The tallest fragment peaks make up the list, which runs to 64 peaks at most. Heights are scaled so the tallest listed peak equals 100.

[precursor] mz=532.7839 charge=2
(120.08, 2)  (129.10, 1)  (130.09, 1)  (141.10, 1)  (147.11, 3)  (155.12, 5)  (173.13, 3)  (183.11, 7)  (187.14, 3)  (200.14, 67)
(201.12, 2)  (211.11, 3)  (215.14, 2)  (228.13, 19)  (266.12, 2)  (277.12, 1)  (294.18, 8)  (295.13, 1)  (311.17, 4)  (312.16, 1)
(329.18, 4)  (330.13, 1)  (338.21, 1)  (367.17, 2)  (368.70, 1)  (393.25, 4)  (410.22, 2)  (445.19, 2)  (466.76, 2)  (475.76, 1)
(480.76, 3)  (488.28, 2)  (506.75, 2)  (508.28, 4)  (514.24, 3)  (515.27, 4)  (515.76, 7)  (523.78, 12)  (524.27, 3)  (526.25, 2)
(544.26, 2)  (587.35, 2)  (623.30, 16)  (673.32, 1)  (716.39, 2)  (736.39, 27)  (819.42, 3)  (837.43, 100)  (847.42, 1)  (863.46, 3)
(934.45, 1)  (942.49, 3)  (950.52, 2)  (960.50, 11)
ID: NLTIDDVFK, probability 99%
Molecular formula: C48H77N11O16
Matched intensity: 80%
Bond coverage: 8 of 8
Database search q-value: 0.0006
Measured neutral mass: 1063.553 Da
Residues the ladder does not order: none
Identified fragments: 120.08 -> Imm-F | 129.10 -> y1-H2O | 130.09 -> y1-NH3 | 147.11 -> y1 | 187.14 -> int LT-CO | 200.14 -> a2 | 211.11 -> b2-NH3 | 215.14 -> int LT | 228.13 -> b2 | 294.18 -> y2 | 311.17 -> b3-H2O | 312.16 -> y5(2+) | 329.18 -> b3 | 330.13 -> int DDV | 368.70 -> y6(2+) | 393.25 -> y3 | 410.22 -> y7-H2O(2+) | 445.19 -> int TIDD | 466.76 -> y8-H2O(2+) | 475.76 -> y8(2+) | 508.28 -> y4 | 523.78 -> prec-H2O(2+) | 524.27 -> prec-NH3(2+) | 623.30 -> y5 | 736.39 -> y6 | 819.42 -> y7-H2O | 837.43 -> y7 | 950.52 -> y8

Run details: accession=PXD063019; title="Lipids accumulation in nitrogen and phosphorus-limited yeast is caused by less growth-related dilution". Organisms in this study: Yarrowia lipolytica and Rhodotorula toruloides. Sample details: strain: IFO0880; material: cells; method: label-free data-dependent acquisition, Orbitrap Fusion Lumos. Protein cleavage by trypsin. Peptides were fragmented with HCD.